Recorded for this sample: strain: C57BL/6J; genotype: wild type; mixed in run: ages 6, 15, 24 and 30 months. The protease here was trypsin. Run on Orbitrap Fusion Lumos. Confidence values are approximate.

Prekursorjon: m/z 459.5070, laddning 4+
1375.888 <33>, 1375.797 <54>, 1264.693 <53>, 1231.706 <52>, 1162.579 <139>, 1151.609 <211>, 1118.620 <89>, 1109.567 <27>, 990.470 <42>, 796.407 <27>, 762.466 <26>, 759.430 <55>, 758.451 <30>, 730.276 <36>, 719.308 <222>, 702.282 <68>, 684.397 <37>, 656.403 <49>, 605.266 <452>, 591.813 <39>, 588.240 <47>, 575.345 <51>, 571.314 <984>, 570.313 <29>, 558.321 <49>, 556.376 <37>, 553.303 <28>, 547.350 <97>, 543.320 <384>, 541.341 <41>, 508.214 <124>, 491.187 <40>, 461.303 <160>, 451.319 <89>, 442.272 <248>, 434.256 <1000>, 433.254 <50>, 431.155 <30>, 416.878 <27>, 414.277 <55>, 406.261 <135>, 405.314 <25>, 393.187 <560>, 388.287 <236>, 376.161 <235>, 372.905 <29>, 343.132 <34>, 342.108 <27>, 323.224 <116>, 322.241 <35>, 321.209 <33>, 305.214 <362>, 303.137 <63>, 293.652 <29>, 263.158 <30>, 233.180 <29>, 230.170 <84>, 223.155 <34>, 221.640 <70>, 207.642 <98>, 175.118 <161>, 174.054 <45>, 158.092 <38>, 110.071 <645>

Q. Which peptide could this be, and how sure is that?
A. {"[TMTpro]-EHIK[TMTpro]NPDW[Dioxidation]R": 0.90}

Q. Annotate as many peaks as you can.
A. 110.071 is Imm-H, 158.092 is y1-NH3, 175.118 is y1, 303.137 is y4²⁺, 305.214 is intact tag, 372.905 is b4³⁺, 376.161 is y2-NH3, 393.187 is y2, 406.261 is a1, 431.155 is internal-PDW[Dioxidation], 434.256 is b1, 491.187 is y3-NH3, 508.214 is y3, 543.320 is a2, 547.350 is internal-K[TMTpro]N, 553.303 is b2-H2O, 571.314 is b2, 588.240 is y4-NH3, 605.266 is y4, 656.403 is a3, 684.397 is b3, 702.282 is y5-NH3, 719.308 is y5, 759.430 is internal-K[TMTpro]NPD, 1151.609 is y6, 1264.693 is y7

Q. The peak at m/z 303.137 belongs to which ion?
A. m/z 303.137 corresponds to y4²⁺, i.e. the last 4 residues (PDWR), charge 2+.